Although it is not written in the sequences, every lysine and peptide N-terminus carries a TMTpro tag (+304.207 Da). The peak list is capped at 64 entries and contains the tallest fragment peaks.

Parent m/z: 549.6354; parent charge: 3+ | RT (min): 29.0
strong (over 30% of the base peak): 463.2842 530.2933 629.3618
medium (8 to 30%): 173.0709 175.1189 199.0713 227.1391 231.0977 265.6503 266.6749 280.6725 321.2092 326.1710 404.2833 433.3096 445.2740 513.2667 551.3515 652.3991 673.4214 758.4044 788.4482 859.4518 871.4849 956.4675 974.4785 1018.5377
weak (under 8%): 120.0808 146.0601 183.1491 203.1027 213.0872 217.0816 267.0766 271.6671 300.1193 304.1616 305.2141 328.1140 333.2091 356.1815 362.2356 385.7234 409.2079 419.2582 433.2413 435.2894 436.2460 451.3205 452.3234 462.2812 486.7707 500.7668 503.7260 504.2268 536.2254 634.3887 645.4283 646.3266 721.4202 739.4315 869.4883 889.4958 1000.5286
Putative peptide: GTPLDTEVP[+15.9949]LER
Confidence: 0.60
Measured neutral mass: 1645.884 Da
Annotated peaks: y4 (530.2933) | b2 (463.2842) | y5 (629.3618) | b5 (788.4482) | y1 (175.1189) | b4 (673.4214) | y8 (974.4785) | y7 (859.4518) | y4²⁺ (265.6503) | y6 (758.4044) | int(PLD) (326.1710) | b2-H2O (445.2740) | int(P[+15.9949]L) (227.1391) | b7 (1018.5377) | y4-NH3 (513.2667) | int(TE) (231.0977) | y8-H2O (956.4675) | b6-H2O (871.4849) | int(DT-H2O) (199.0713) | y2 (304.1616) | a2 (435.2894) | b1 (362.2356) | a4 (645.4283) | int(TE-CO) (203.1027) | int(P[+15.9949]LE) (356.1815) | int(DT) (217.0816) | tag ion (305.2141) | b6 (889.4958) | int(TE-H2O) (213.0872) | b7-H2O (1000.5286)

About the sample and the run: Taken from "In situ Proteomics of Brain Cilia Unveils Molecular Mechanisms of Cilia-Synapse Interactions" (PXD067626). Derived from Mus musculus. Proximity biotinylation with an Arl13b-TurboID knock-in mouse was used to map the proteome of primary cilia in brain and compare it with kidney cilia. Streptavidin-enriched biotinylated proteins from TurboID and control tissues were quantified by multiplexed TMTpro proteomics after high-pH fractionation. Protein cleavage by trypsin. Ions fragmented via HCD.